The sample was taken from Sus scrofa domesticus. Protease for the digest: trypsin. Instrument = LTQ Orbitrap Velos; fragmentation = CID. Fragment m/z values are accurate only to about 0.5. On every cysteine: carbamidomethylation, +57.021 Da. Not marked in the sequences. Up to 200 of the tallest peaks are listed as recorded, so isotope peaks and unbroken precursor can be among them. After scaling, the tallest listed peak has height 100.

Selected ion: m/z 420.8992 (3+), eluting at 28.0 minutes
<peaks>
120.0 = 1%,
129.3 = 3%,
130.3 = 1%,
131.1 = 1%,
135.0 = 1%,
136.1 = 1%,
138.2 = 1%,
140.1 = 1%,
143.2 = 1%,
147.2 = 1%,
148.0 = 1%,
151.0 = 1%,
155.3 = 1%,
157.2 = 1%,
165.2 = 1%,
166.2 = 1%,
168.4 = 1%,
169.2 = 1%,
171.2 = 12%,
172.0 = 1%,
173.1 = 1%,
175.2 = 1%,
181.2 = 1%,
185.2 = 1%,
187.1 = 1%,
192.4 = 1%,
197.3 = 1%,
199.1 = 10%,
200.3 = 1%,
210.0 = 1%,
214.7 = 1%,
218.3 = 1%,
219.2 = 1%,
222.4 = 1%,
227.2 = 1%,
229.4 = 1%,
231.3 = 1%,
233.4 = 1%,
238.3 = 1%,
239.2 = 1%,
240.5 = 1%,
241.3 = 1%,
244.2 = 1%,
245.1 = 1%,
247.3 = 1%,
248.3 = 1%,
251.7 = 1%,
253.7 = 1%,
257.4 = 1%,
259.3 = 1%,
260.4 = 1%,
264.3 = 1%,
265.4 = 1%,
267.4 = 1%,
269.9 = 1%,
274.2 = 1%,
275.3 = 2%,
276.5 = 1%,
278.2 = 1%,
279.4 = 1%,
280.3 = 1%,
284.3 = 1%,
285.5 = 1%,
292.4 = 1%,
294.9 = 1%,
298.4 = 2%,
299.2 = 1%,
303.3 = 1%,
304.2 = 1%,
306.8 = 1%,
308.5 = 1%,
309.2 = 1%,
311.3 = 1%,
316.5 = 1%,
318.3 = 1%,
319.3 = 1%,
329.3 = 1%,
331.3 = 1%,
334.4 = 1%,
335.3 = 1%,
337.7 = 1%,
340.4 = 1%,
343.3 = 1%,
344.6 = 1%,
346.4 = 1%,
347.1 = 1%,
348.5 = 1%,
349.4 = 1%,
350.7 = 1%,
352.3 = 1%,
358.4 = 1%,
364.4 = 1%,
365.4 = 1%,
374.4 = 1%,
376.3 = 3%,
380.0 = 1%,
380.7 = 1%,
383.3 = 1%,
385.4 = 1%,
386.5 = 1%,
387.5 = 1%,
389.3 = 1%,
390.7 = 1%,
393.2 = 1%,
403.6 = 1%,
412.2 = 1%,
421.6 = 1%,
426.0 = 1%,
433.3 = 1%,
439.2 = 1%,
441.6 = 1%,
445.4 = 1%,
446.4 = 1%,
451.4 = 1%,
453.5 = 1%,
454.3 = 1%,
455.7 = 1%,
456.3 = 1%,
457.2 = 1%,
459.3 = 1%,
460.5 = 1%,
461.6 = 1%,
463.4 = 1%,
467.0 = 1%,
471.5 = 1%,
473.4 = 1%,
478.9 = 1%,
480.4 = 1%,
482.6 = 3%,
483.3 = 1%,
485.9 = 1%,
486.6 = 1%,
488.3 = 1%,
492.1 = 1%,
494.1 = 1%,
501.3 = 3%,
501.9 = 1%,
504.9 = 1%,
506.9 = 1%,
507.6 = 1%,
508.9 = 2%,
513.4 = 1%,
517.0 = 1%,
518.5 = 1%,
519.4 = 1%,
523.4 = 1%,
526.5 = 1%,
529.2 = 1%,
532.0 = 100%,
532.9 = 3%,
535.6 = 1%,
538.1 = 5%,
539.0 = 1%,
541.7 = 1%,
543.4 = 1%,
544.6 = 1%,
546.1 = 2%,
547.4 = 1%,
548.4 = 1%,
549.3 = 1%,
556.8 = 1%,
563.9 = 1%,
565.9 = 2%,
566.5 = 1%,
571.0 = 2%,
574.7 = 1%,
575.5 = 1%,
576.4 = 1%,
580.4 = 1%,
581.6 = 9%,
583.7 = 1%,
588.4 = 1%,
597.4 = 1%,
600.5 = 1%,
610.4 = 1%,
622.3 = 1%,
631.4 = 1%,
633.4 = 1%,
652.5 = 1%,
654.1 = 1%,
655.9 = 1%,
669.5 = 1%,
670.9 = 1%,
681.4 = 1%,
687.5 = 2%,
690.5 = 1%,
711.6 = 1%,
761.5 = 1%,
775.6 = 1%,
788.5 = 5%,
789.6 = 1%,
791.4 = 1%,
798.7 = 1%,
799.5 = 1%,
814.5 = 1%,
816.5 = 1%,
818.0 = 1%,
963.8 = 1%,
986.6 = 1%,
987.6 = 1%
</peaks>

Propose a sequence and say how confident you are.
VVVFEGEPEKK, probability 0.99

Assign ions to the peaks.
171.2: a2
199.1: b2
275.3: y2
482.6: y8(2+)
501.3: y4
532.0: y9(2+)
581.6: y10(2+)

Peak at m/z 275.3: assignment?
For m/z 275.3, the assignment is y2: the last 2 residues (KK), charge 1+.

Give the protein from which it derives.
Peroxiredoxin-5 (PRDX5, A0A8D0VPF4), residues 21 to 31 (shared; other genes: 1).

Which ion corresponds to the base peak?
The signal at m/z 532.0 is annotated y9(2+): the last 9 residues (VFEGEPEKK), charge 2+.

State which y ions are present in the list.
y2, y4, y8, y9 and y10.